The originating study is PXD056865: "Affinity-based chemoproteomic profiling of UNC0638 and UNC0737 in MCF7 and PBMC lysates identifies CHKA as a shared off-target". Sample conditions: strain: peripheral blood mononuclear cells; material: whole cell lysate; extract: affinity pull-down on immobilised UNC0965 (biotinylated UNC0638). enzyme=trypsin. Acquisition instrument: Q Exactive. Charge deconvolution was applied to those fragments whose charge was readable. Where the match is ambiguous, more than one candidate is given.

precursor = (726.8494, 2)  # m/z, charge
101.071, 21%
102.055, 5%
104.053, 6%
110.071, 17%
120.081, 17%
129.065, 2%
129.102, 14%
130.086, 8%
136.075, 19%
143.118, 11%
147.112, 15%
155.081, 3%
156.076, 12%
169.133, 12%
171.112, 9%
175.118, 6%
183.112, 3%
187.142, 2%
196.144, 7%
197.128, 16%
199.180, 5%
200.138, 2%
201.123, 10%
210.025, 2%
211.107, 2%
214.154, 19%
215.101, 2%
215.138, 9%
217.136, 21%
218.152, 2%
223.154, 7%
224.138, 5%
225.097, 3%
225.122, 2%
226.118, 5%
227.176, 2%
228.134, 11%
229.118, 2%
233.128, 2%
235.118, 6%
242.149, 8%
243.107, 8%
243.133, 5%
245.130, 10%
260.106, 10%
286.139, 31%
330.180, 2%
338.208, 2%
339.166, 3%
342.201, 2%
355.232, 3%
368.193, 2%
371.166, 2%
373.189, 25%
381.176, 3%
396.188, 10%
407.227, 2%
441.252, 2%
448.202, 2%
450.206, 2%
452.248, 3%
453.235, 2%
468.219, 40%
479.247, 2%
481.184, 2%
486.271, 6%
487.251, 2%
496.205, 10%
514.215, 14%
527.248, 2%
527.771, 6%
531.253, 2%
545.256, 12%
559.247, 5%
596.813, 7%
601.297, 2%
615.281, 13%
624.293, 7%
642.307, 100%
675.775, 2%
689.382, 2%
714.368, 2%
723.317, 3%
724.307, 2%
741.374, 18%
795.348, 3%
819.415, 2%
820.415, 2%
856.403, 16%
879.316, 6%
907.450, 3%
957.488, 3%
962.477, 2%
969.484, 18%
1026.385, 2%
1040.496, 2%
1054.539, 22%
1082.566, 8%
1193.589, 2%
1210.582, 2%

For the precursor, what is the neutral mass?
From (m/z − 1.00728) × 2 we get 1451.684 Da.

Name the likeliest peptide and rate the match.
QLGGGYYVFPGASH, probability 99%

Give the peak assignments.
a1 = 101.071; immonium H = 110.071; immonium F = 120.081; immonium Y = 136.075; y1 = 156.076; a2 = 214.154; b2-H2O = 224.138; y2-H2O = 225.097; b2-NH3 = 225.122; int(PGA) = 226.118; int(LGG) = 228.134; b2 = 242.149; y2 = 243.107; b4-NH3 = 339.166; y4 = 371.166; b5-NH3 = 396.188; y5-H2O = 450.206; y5 = 468.219; b6-NH3 = 559.247; y6 = 615.281; b12 = 1210.582

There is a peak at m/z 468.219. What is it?
That peak, m/z 468.219, is y5: the last 5 residues (PGASH), charge 1+.

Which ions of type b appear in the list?
b2 and b12.